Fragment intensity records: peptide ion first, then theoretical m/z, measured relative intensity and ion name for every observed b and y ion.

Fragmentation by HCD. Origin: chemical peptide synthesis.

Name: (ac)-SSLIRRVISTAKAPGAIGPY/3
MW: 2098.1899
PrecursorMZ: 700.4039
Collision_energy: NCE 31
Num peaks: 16
182.081 3 y1
279.134 100 y2
336.155 59 y3
449.239 6 y4
527.822 1 b9^2
578.346 2 b10^2
613.864 2 b11^2
672.880 1 y14^2
674.351 5 y7
677.912 11 b12^2
713.430 20 b13^2
761.957 2 b14^2
790.468 9 b15^2
825.986 52 b16^2
882.528 79 b17^2
911.039 77 b18^2

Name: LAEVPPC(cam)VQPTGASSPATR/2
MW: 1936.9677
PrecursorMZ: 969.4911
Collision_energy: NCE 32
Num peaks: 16
175.119 2 y1
185.128 14 b2
314.171 24 b3
413.239 2 b4
444.257 3 y4
618.321 1 y6
714.849 6 y14^2
746.379 2 y8
763.375 100 y15^2
767.376 1 b7
944.480 21 y10
1072.538 6 y11
1171.607 3 y12
1331.637 2 y13
1428.690 9 y14
1525.743 24 y15

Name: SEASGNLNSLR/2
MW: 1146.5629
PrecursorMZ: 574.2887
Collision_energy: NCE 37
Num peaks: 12
175.119 20 y1
217.082 100 b2
288.119 15 b3
288.203 6 y2
375.151 1 b4
375.235 14 y3
489.278 28 y4
602.362 19 y5
716.405 14 y6
773.426 43 y7
860.458 64 y8
931.496 70 y9

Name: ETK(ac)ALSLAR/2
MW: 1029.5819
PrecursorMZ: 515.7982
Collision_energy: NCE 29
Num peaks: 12
175.119 10 y1
231.098 3 b2
246.156 13 y2
359.240 15 y3
400.753 25 y7^2
401.203 5 b3
446.272 81 y4
451.277 7 y8^2
472.240 2 b4
559.356 81 y5
630.393 100 y6
800.499 24 y7

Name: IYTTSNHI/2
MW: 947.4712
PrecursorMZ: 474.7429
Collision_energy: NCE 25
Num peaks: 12
269.161 6 y2
277.155 27 b2
336.669 2 y6^2
378.202 3 b3
383.204 2 y3
409.196 13 b7^2
418.201 2 y7^2
470.236 7 y4
571.283 15 y5
672.331 100 y6
817.384 11 b7
835.394 29 y7

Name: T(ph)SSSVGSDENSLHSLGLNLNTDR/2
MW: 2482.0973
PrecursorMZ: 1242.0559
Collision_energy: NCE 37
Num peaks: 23
175.119 34 y1
290.146 4 y2
391.194 8 y3
505.237 14 y4
618.321 17 y5
620.326 4 y11^2
720.384 2 y13^2
732.363 25 y6
777.405 4 y14^2
841.926 6 y15^2
845.448 12 y7
902.469 75 y8
971.467 8 y18^2
1015.553 43 y9
1021.001 4 y19^2
1064.517 4 y20^2
1102.585 100 y10
1239.644 87 y11
1352.728 17 y12
1439.760 17 y13
1553.803 7 y14
1682.846 5 y15
1941.926 6 y18

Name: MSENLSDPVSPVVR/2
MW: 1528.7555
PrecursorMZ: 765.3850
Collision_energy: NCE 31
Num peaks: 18
175.119 4 y1
219.080 5 b2
274.187 2 y2
348.122 2 b3
462.165 9 b4
470.309 14 y4
557.341 13 y5
575.249 10 b5
656.409 3 y6
662.281 2 b6
753.462 100 y7
777.308 3 b7
868.489 20 y8
955.521 51 y9
1068.605 11 y10
1182.648 7 y11
1311.690 2 y12
1398.722 1 y13